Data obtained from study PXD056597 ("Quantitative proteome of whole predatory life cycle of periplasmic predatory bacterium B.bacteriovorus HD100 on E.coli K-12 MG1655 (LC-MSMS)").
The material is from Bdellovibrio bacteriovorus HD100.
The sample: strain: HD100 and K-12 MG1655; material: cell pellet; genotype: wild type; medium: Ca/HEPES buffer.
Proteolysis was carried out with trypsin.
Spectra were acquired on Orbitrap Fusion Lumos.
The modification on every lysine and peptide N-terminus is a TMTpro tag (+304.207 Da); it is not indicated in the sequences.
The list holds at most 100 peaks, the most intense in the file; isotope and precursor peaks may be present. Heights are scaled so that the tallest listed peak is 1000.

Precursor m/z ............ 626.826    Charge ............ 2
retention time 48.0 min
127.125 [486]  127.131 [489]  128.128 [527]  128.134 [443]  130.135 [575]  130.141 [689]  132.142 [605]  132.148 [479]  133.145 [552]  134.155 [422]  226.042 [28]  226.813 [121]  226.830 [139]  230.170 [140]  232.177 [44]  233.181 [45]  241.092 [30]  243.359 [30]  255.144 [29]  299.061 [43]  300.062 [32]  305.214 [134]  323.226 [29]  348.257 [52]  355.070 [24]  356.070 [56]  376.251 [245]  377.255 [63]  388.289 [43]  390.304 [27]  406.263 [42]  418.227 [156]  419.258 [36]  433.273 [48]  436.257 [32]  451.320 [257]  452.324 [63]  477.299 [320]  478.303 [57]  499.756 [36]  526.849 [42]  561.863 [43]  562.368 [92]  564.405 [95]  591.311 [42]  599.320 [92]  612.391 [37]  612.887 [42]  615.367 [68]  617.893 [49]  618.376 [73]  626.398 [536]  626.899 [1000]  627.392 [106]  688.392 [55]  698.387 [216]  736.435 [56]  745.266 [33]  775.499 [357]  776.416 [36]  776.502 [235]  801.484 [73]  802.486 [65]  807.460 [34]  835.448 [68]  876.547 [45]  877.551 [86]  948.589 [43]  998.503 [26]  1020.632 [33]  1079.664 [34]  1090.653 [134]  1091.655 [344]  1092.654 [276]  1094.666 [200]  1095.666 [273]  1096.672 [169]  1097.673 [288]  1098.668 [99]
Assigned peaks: y2 +VH at 255.144, b1 +M at 436.257, b2 +Y at 599.320, b3 +V at 698.387, b4 +H at 835.448, b4(2+) at 418.227, b5 +Y at 998.503, b5(2+) at 499.756, whole tag at 305.214, reporter at 127.125, reporter at 127.131, reporter at 128.128, reporter at 128.134, reporter at 130.135, reporter at 130.141, reporter at 132.142, reporter at 132.148, reporter at 133.145, reporter at 134.155
Matches:
1) MYVHYVH, probability 90%
Modified residues: only the fixed ones; Formula: C53[13C]7H86N12[15N]2O13S; Calculated monoisotopic mass: 1251.6395 Da; Source protein: SAM-dependent methyltransferase (Bd3292, Q6MI77); Protein positions: 428-434; Residues the ladder does not order: V6-H7